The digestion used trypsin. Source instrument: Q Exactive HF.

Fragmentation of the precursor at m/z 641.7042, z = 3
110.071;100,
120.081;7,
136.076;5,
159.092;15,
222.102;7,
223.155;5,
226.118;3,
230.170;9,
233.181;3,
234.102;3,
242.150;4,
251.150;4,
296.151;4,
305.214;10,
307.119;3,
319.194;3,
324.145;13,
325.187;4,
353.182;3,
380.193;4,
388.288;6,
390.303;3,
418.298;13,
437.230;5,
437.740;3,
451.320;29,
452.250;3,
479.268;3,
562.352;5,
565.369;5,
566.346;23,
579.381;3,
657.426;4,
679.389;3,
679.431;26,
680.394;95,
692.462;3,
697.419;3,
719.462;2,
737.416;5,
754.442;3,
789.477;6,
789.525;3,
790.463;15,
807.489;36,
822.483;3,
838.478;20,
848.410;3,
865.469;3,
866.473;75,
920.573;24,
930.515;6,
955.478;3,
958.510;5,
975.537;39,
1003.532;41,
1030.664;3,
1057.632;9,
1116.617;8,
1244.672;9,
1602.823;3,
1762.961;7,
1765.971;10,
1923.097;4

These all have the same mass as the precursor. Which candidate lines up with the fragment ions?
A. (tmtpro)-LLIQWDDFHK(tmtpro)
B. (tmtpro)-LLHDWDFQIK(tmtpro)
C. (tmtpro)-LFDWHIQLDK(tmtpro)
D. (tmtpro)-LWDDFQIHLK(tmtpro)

Choose C, (tmtpro)-LFDWHIQLDK(tmtpro). A count of matched b and y ions gives 2 for A, 3 for B, 14 for C and 2 for D.

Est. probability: 99%
Peak labels:
Imm-H	110.071
Imm-F	120.081
Imm-W	159.092
int(HI-CO)	223.155
int(IQ)	242.150
int(HI)	251.150
int(WH-CO)	296.151
intact tag	305.214
int(WH)	324.145
a1	390.303
b1	418.298
int(WHI)	437.230
y1	451.320
b2	565.369
y2	566.346
b8++	679.389
y3	679.431
b3	680.394
y4-H2O	789.477
y4-NH3	790.463
y4	807.489
a4	838.478
b4	866.473
y5	920.573
a5	975.537
b5	1003.532
y6	1057.632
b6	1116.617
b7	1244.672
precursor	1923.097